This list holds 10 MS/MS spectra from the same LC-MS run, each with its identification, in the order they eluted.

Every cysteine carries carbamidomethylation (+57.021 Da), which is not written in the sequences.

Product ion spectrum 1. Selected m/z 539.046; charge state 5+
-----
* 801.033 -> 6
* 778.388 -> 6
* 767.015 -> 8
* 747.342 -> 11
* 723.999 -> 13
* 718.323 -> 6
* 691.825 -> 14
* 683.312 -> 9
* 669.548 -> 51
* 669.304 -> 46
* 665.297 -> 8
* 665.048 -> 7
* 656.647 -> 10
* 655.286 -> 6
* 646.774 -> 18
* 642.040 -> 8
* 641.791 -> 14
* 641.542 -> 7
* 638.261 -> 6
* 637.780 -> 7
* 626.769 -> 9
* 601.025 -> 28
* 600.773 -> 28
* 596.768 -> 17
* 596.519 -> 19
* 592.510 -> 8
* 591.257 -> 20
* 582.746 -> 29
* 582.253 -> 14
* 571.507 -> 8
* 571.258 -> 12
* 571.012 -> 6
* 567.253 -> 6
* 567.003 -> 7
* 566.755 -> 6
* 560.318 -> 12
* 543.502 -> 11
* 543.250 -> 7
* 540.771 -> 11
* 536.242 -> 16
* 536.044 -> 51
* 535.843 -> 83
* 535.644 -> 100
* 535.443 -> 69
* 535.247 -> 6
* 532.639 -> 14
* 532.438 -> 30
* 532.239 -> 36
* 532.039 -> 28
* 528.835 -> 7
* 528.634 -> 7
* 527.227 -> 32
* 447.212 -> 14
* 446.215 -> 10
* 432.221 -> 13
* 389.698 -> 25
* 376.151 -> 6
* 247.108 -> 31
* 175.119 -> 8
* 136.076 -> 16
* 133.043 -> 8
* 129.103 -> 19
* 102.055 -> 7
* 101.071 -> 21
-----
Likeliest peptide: QYTESDKRTCLQQCDSMKQER (confidence 99%)
Labelled peaks:
- y1 +R, 175.119
- y3 +QE, 432.221
- y4 +K, 560.318
- y6 +SM, 778.388
- y6^2, 389.698
- y7^2 +D, 447.212
- y8^2 +C, 527.227
- y9^2 +Q, 591.257
- y10^2 +Q, 655.286
- y15^3, 656.647
- y17^3 +SD, 723.999
- y18^3 +E, 767.015
- b11^2, 691.825
- y9-H2O^2, 582.253
- y9-NH3^2, 582.746
- y10-NH3^2, 646.774
- b3-NH3, 376.151
- b10-NH3^2, 626.769
- b11-NH3^2, 683.312
- b12-NH3^2, 747.342
- a1, 101.071
- precursor-H2O^5, 535.443
- precursor-NH3^5, 535.644
- imm. E, 102.055
- imm. C(cam), 133.043
- imm. Y, 136.076
- precursor-NH3^5 isotope, 535.843
- precursor-NH3^5 2nd isotope, 536.044
- precursor-NH3^5 3rd isotope, 536.242

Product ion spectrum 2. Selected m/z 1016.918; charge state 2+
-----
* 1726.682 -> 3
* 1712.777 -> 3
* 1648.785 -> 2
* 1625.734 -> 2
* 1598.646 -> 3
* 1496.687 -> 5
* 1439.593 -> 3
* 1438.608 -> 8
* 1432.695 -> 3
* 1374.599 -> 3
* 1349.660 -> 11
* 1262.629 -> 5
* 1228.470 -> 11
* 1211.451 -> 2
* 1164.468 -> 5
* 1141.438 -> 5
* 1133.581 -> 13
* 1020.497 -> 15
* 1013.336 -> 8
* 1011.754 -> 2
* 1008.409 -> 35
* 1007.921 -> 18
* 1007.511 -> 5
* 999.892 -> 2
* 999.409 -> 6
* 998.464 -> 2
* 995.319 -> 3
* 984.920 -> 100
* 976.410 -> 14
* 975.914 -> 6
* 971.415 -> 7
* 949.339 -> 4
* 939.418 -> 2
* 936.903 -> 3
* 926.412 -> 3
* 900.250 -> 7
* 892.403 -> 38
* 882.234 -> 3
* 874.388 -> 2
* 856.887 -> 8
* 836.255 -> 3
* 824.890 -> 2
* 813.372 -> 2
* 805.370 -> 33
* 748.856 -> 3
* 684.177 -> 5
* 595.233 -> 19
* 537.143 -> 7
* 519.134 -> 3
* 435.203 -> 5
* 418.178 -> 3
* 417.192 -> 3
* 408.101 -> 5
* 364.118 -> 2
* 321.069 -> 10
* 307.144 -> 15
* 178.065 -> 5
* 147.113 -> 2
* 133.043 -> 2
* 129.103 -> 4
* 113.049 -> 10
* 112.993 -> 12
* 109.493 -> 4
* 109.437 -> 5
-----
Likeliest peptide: CCSEM(+15.99)SELKSPICQCK (confidence 99%)
Labelled peaks:
- y1 +K, 147.113
- y2 +C, 307.144
- y3 +Q, 435.203
- y4 +C, 595.233
- y6 +PI, 805.370
- y7 +S, 892.403
- y8 +K, 1020.497
- y9 +L, 1133.581
- y10 +E, 1262.629
- y11 +S, 1349.660
- y12 +M(+15.99), 1496.687
- y12^2, 748.856
- y13 +E, 1625.734
- y13^2, 813.372
- y14 +S, 1712.777
- y14^2, 856.887
- y15^2 +C, 936.903
- b2 +CC, 321.069
- b3 +S, 408.101
- b4 +E, 537.143
- b5 +M(+15.99), 684.177
- b7 +SE, 900.250
- b8 +L, 1013.336
- b9 +K, 1141.438
- b10 +S, 1228.470
- b12 +PI, 1438.608
- b13 +C, 1598.646
- b14 +Q, 1726.682
- y1-H2O, 129.103
- y3-H2O, 417.192
- y3-NH3, 418.178
- y7-H2O, 874.388
- y12-CH4SO, 1432.695
- y14-CH4SO^2, 824.890
- b4-H2O, 519.134
- b7-CH4SO, 836.255
- b8-CH4SO, 949.339
- b8-H2O, 995.319
- b10-CH4SO, 1164.468
- b12-CH4SO, 1374.599
- a1, 133.043
- precursor-CH4SO^2, 984.920
- precursor-H2O^2, 1007.921
- precursor-NH3^2, 1008.409
- int. SEM(+15.99), 364.118

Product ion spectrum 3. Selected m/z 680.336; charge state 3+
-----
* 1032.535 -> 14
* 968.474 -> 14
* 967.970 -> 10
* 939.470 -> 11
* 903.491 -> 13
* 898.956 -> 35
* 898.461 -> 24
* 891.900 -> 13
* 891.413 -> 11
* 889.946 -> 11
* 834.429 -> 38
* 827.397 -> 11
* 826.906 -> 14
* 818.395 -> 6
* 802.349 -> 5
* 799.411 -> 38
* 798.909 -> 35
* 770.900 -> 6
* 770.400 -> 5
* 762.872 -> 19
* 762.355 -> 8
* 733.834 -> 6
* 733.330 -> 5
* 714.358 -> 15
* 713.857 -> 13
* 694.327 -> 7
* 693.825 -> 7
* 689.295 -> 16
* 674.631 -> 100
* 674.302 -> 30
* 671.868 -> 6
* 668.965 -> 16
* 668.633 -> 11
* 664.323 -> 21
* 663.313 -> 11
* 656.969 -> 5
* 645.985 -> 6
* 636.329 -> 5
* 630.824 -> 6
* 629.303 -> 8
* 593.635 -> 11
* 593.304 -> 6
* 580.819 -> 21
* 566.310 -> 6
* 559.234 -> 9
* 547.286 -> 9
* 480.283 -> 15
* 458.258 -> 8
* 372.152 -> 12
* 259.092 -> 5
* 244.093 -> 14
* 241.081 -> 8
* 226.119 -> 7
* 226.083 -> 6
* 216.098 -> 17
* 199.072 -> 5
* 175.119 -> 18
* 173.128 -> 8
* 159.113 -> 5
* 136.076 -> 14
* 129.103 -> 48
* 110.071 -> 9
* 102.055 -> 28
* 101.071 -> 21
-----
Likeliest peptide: NEQAGLVGHRDVTDVTGDR (confidence 90%)
Labelled peaks:
- y1 +R, 175.119
- y5, 547.286
- y12^2, 664.323
- y13^2 +V, 713.857
- y14^2 +L, 770.400
- y15^2 +G, 798.909
- y16^2 +A, 834.429
- y17^2 +Q, 898.461
- b2 +NE, 244.093
- b3 +Q, 372.152
- y17-NH3^2, 889.946
- b2-H2O, 226.083
- a2, 216.098
- imm. Q, 101.071
- imm. E, 102.055
- imm. H, 110.071
- y13^2 isotope, 714.358
- y14^2 isotope, 770.900
- y15^2 isotope, 799.411
- y17^2 isotope, 898.956

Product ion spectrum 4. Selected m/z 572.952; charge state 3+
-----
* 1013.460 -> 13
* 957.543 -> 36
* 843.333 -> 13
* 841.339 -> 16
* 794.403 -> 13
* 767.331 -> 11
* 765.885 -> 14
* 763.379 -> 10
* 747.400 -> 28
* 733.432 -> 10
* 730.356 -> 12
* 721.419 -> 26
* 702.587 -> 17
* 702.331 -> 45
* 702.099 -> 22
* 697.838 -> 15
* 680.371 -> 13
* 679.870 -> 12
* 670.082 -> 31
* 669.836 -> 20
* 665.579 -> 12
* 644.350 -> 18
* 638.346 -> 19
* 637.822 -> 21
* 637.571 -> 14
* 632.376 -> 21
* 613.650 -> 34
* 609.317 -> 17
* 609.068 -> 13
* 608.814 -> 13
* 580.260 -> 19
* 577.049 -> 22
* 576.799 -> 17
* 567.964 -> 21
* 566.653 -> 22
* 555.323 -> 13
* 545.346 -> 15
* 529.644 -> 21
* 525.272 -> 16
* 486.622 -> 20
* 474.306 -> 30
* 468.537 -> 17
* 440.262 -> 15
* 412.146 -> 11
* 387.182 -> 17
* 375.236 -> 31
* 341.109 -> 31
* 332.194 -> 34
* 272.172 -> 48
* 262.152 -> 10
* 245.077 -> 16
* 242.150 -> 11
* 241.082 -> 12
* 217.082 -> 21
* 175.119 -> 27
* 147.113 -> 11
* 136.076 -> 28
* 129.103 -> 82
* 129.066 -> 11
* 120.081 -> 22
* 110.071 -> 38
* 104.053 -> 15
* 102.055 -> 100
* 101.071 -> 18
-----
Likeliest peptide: EGGDASDKPIDSAVLSR (confidence 99%)
Labelled peaks:
- y1 +R, 175.119
- y2 +S, 262.152
- y3 +L, 375.236
- y4 +V, 474.306
- y5 +A, 545.346
- y6 +S, 632.376
- y7 +D, 747.400
- y9 +PI, 957.543
- y12^2 +SDK, 644.350
- y13^2 +A, 679.870
- y15^2 +GD, 765.885
- y16^2 +G, 794.403
- b4-H2O, 341.109
- b5-H2O, 412.146
- a1, 102.055
- y13^2 isotope, 680.371

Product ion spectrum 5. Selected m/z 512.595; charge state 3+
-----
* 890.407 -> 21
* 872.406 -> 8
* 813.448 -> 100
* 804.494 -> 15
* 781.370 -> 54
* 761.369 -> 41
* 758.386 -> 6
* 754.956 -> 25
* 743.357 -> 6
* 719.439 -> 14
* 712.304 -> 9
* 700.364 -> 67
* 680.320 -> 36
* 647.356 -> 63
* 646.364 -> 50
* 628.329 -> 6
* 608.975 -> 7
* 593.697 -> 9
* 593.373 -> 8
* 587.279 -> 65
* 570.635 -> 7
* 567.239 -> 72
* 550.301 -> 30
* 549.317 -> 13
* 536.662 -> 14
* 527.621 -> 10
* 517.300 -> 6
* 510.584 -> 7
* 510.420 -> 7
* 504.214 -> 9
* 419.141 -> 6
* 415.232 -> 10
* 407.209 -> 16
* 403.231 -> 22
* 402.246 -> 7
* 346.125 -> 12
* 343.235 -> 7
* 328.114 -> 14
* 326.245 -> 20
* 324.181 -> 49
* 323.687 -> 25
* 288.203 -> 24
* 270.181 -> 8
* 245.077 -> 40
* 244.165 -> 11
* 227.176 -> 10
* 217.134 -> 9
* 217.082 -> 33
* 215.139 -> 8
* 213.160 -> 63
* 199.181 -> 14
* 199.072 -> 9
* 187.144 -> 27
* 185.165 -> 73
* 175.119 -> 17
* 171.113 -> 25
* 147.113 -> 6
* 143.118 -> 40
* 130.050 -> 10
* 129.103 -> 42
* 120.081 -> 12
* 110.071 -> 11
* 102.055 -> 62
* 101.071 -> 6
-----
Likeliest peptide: KTISSEDEPFNLR (confidence 99%)
Labelled peaks:
- y1 +R, 175.119
- y2 +L, 288.203
- y3 +N, 402.246
- y4 +F, 549.317
- y5 +P, 646.364
- y5^2, 323.687
- b3 +KTI, 343.235
- b5 +SS, 517.300
- b7 +ED, 761.369
- b8 +E, 890.407
- y6-NH3, 758.386
- b6-H2O, 628.329
- b7-H2O, 743.357
- b8-H2O, 872.406
- imm. E, 102.055
- imm. F, 120.081
Likely also present: VIILGDGNPK/2 at m/z 513.30, with y1 147.113, b2 213.160, y2 244.165, b3 326.245, y4 415.232, y6 587.279, y7 700.364, y8 813.448

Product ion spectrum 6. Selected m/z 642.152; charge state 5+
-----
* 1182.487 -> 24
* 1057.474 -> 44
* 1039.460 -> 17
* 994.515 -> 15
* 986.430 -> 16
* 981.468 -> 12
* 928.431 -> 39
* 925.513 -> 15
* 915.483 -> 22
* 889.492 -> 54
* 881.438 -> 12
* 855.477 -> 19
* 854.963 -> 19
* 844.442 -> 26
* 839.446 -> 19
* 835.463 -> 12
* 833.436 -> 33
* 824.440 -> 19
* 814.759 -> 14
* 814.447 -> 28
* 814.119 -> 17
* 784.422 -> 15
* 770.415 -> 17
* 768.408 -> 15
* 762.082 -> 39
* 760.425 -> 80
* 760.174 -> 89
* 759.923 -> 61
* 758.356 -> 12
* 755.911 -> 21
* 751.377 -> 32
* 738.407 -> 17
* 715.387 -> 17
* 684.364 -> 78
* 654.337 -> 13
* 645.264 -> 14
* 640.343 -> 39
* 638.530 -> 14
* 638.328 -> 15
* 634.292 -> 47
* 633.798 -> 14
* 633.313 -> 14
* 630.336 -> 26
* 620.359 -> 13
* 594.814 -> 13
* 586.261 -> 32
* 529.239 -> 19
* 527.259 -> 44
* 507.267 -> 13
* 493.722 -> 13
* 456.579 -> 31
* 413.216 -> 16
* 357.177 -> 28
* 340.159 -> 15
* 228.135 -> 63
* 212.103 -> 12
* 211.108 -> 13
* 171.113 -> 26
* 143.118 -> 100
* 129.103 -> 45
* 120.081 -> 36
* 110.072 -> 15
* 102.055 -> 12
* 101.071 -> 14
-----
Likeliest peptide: GLPRNTQGVAGLGHAPISLPNQLASHFGLQR (confidence 90%)
Labelled peaks:
- y5, 620.359
- y7 +SH, 844.442
- y8 +A, 915.483
- y12^2, 684.364
- y12^3, 456.579
- y14^2 +SL, 784.422
- y16^2 +PI, 889.492
- y21^3, 738.407
- y22^3 +A, 762.082
- y24^3 +GV, 814.119
- b2 +GL, 171.113
- b8, 824.440
- b15^2, 715.387
- b18-H2O^2, 854.963
- a2, 143.118
- int. GVA, 228.135
- int. PRNTQG, 654.337
- imm. Q, 101.071
- imm. H, 110.072
- imm. F, 120.081
- y24^3 isotope, 814.447

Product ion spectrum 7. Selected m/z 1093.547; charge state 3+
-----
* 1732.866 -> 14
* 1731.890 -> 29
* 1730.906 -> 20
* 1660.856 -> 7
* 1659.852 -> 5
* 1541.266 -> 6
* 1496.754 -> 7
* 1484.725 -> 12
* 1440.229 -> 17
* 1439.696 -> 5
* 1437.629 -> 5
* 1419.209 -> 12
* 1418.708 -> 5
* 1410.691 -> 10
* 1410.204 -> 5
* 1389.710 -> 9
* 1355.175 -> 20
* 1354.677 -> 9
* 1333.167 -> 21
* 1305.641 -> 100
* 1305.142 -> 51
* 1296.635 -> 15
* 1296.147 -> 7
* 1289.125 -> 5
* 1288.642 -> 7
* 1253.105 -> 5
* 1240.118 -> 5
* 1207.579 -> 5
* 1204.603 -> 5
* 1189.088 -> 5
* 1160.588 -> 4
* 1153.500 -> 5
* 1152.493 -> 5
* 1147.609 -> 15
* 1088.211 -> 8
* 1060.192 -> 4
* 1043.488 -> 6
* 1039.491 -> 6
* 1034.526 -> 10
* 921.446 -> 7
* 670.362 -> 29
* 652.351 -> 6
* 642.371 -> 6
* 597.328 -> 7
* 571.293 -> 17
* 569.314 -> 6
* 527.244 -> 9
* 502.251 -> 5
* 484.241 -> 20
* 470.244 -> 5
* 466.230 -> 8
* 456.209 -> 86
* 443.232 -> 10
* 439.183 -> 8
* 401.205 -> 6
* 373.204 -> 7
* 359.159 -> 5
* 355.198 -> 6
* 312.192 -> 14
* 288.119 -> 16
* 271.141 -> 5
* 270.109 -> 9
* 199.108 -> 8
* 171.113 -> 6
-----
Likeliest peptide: TPLMQVPVLVDLNGNHLWVNCEQHYSSK (confidence 90%)
Labelled peaks:
- y4, 484.241
- y9, 1152.493
- y11 +WV, 1437.629
- y17^2, 1043.488
- y22^2, 1305.142
- y23^2 +V, 1354.677
- y24^2 +Q, 1418.708
- b2 +TP, 199.108
- b3 +L, 312.192
- b4 +M, 443.232
- b5 +Q, 571.293
- b6 +V, 670.362
- y4-H2O, 466.230
- y22-H2O^2, 1296.147
- y22-NH3^2, 1296.635
- y24-NH3^2, 1410.204
- b6-H2O, 652.351
- a2, 171.113
- a6, 642.371
- int. PLMQ, 470.244
- int. PLMQV, 569.314
- y9 isotope, 1153.500
- y22^2 isotope, 1305.641
- y23^2 isotope, 1355.175
- y24^2 isotope, 1419.209

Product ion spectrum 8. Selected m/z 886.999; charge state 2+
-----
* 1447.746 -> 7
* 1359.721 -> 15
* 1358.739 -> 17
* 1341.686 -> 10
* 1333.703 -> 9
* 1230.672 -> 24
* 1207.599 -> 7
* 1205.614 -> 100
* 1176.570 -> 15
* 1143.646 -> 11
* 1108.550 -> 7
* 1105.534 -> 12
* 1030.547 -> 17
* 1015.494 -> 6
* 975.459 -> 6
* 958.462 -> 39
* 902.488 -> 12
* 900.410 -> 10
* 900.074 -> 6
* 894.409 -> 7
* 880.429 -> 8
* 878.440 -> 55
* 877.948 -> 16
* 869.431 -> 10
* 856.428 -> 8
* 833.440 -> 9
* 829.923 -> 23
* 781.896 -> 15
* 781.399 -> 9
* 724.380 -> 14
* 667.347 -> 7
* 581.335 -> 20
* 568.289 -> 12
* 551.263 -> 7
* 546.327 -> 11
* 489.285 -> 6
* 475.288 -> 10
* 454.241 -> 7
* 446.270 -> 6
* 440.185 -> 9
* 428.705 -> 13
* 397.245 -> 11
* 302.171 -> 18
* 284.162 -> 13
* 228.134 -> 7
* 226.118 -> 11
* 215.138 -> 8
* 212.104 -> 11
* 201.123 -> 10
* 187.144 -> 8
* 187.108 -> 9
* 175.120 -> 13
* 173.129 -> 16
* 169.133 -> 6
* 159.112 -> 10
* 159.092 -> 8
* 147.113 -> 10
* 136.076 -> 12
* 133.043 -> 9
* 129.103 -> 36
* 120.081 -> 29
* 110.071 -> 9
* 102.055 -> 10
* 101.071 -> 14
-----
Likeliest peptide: SITIQSLQNEIASLQK (confidence 90%)
Labelled peaks:
- y1 +K, 147.113
- y4 +SLQ, 475.288
- y5 +A, 546.327
- y8 +NEI, 902.488
- y9 +Q, 1030.547
- y10 +L, 1143.646
- y11 +S, 1230.672
- y12 +Q, 1358.739
- b2 +SI, 201.123
- b3 +T, 302.171
- y1-H2O, 129.103
- y12-NH3, 1341.686
- b3-H2O, 284.162
- b4-H2O, 397.245
- a2, 173.129
- imm. Q, 101.071
- imm. E, 102.055

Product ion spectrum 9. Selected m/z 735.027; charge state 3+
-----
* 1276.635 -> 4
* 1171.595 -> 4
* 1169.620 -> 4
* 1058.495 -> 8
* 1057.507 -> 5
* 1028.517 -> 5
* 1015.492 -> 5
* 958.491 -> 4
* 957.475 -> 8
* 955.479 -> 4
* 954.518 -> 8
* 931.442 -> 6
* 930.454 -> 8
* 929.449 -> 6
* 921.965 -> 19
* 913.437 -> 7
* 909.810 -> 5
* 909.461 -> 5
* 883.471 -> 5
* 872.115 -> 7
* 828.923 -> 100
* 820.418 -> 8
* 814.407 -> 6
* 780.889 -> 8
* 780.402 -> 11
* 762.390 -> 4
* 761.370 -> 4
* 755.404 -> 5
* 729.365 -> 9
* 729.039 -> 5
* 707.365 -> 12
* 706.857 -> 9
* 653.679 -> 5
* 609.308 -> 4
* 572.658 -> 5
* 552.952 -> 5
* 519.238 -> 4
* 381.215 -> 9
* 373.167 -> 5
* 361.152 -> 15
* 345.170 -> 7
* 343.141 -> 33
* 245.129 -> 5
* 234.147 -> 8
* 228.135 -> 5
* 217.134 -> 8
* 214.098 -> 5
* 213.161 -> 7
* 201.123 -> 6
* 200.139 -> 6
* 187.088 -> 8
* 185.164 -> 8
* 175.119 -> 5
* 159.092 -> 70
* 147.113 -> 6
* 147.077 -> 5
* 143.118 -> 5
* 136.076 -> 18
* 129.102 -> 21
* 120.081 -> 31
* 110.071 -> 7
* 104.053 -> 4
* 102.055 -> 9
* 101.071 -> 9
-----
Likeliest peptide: SSWWPFGGESKAQFNIFSK (confidence 99%)
Labelled peaks:
- y1 +K, 147.113
- y2 +S, 234.147
- y3 +F, 381.215
- y6 +FNI, 755.404
- y7 +Q, 883.471
- y8 +A, 954.518
- y10 +SK, 1169.620
- y13^2 +GGE, 706.857
- y14^2 +F, 780.402
- y15^2 +P, 828.923
- y16^2 +W, 921.965
- b3 +SSW, 361.152
- y1-H2O, 129.102
- y15-NH3^2, 820.418
- y16-NH3^2, 913.437
- b3-H2O, 343.141
- a2, 147.077
- int. KA, 200.139
- int. PF-CO, 217.134
- int. NI, 228.135
- int. PF, 245.129
- int. WW-CO, 345.170
- int. WW, 373.167
- imm. Q, 101.071
- imm. E, 102.055
- imm. F, 120.081
- imm. W, 159.092
- y13^2 isotope, 707.365

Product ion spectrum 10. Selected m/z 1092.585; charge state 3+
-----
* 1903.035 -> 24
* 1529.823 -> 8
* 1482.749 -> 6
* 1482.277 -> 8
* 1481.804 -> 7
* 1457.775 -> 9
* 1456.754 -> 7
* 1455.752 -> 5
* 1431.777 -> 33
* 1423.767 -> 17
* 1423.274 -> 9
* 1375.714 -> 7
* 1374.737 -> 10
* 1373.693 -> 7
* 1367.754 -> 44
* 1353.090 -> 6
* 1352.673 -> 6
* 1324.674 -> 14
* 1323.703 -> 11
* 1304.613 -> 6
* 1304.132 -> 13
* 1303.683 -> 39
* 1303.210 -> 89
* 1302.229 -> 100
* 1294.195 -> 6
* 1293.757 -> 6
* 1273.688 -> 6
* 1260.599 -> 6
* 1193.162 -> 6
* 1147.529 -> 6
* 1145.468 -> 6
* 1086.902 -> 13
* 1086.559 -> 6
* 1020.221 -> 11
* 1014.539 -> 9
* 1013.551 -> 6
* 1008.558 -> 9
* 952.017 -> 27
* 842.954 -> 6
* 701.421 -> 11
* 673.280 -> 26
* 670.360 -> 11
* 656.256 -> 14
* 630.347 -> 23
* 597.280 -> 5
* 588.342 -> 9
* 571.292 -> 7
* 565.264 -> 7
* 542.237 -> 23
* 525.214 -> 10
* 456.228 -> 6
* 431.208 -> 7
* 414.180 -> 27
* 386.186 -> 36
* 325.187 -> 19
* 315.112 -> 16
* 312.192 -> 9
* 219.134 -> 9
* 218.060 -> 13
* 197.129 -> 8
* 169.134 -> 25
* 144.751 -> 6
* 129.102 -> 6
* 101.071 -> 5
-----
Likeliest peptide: CGPVQMPYTLLLPSSKEGLTFRGIPNSISI (confidence 90%)
Labelled peaks:
- y2 +SI, 219.134
- y6, 630.347
- y18, 1903.035
- y18^2, 952.017
- y19^2 +L, 1008.558
- y24^2, 1302.229
- y25^2 +M, 1367.754
- y26^2 +Q, 1431.777
- y28^2 +PV, 1529.823
- y28^3, 1020.221
- b2 +CG, 218.060
- b3 +P, 315.112
- b4 +V, 414.180
- b5 +Q, 542.237
- b6 +M, 673.280
- b10, 1147.529
- b11 +L, 1260.599
- b12 +L, 1373.693
- b24^2, 1323.703
- y26-NH3^2, 1423.274
- b5-NH3, 525.214
- b6-NH3, 656.256
- a4, 386.186
- precursor-NH3^3, 1086.902
- int. PV-CO, 169.134
- int. PV, 197.129
- int. PVQ, 325.187
- int. PVQM, 456.228
- int. PYTLL, 588.342
- int. PYTLLL, 701.421
- imm. Q, 101.071
- y26-NH3^2 isotope, 1423.767

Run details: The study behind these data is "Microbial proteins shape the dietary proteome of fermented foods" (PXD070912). Metaproteomic survey of 17 fermented foods, each analysed in triplicate, to measure how much microbial protein contributes to the food proteome. This subset holds three tempeh runs. Experimental condition: material: tempeh; extract: SDS lysate, S-Trap tryptic peptides. Enzymatic digestion was performed using trypsin. Instrument: Orbitrap Exploris 480, HCD.